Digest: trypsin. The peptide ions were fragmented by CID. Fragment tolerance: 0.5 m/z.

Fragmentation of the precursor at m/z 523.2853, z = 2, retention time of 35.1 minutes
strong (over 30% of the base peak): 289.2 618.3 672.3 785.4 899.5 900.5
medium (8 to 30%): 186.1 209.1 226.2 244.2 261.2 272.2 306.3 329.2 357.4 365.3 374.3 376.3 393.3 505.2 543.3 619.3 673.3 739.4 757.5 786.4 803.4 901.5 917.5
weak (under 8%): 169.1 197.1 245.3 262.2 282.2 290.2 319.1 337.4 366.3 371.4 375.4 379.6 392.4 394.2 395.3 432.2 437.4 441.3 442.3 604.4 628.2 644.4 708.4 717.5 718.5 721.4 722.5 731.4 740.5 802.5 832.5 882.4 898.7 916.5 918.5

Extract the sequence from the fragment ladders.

The precursor at m/z 523.2853, charge 2+, has a neutral mass of 1044.556 Da.

Series: y; read from: C-terminus; start: water plus a proton (19.018):
y2 261.2: +242.2 = maybe E + L/I, or K/Q + N; order not shown
y3 374.3: +113.1 = L/I
y5 604.4: +230.1 = maybe D + D, or E + T, or M + V; order not shown
y6 717.5: +113.1 = L/I
y7 832.5: +115.0 = D
MH+ exceeds the last y ion by 213.1, corresponding to maybe G + R, or N + V; order not shown

b series (read from the N-terminus; start 1.007, a proton):
b ion 329.2: +328.2 = residues not identified by this step
b ion 442.3: +113.1 = L/I
b ion 543.3: +101.0 = T
b ion 672.3: +129.0 = E
b ion 785.4: +113.1 = L/I
b ion 899.5: +114.1 = N
(MH+ - H2O) less the final b ion: 128.1 = K/Q

That gives [gap 213.1]DLTELN(K/Q); these steps do not settle the rest. Leu and Ile weigh the same, so both are written L.

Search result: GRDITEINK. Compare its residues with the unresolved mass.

- GR: calculated 213.123, observed 213.1
Whole peptide: calculated 1044.556 Da, measured 1044.556.

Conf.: near certain
Fragment annotation:
672.3: b6
785.4: b7
899.5: b8
786.4: b7 13C
673.3: b6 13C
393.3: b7(2+)
261.2: y2
374.3: y3
757.5: a7
244.2: y2-NH3
543.3: b5
272.2: b5(2+)
329.2: b3
186.1: a2
832.5: y7
442.3: b4
197.1: b2-NH3
644.4: a6
717.5: y6
604.4: y5
882.4: b8-NH3